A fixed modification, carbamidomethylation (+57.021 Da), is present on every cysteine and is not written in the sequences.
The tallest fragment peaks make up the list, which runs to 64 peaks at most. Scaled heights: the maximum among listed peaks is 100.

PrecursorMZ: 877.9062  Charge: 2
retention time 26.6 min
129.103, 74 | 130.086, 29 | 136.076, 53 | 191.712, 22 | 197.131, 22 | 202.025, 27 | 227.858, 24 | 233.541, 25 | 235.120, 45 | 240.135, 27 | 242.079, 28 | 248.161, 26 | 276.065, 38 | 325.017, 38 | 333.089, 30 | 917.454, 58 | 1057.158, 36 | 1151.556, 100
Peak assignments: 917.454 [y8]; 1151.556 [y10]; 276.065 [b2]; 333.089 [b3]
Possible identities:
1) DCGASLPHMAQEVSPR (prob. 90%)
Modifications: only the fixed ones
Chemical formula: C71H115N23O25S2
Error: +5.8 ppm
Explained intensity: 32%
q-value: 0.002
Neutral mass: 1753.798 Da
Residues whose order the peaks leave open: D1-C2, A4-L6, P7-H8, M9-R16

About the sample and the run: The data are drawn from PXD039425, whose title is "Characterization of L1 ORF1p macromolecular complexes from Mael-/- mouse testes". Taxon: Mus musculus. Sample conditions: strain: C57BL/6; material: testis extract; genotype: Mael knockout; time: 3 months of age; treatment: anti-ORF1p immunoprecipitation; rnase treatment: none. The protease here was trypsin. The fragmentation method was HCD, and the measurements were made on Q Exactive.